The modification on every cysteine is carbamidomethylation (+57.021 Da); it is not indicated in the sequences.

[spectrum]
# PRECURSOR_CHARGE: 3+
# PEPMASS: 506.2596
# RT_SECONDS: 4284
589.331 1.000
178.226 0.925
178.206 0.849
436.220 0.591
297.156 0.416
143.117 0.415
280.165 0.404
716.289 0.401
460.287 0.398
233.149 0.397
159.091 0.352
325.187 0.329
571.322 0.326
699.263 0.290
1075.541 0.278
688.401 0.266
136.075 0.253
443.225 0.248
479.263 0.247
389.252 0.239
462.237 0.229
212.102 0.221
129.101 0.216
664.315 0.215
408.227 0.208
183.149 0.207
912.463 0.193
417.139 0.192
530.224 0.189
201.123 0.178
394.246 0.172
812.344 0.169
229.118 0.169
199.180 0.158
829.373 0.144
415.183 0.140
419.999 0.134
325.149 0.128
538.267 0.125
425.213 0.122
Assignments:
389.252: y2 +K[+114.0429]K
460.287: y3 +A
589.331: y4 +E
688.401: y5 +V
417.139: b3 +WDD
530.224: b4 +I
716.289: b6 +AD
829.373: b7 +L
129.101: y1-H2O
571.322: y4-H2O
415.183: internal DDIA
425.213: internal EAK[+114.0429]-H2O
443.225: internal EAK[+114.0429]
159.091: W immonium
Possible peptides:
- WDDIADLVEAK[+114.0429]K	0.85
- WDDIADLVEAKK[+114.0429]	0.15
Localization is not certain.
Formula: C67H105N17O23
Calculated mass: 1515.7569 Da
Precursor mass error: +0.0 ppm
Share of listed intensity explained: 35%
Bonds covered: 7 of 11
Protein match: Katanin p60 ATPase-containing subunit A1 (KATNA1, O75449)
Position in protein: 208-219
Neutral mass: 1515.757 Da

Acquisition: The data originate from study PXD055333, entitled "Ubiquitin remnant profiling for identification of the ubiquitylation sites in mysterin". Derived from Homo sapiens. Sample details: strain: HEK293T; material: cells; genotype: mysterin RING finger mutant (H4014N) overexpression; extract: K-ε-GG ubiquitin remnant peptide enrichment. Enzyme used for proteolysis: trypsin. Instrument and fragmentation method: Orbitrap Fusion Lumos, HCD.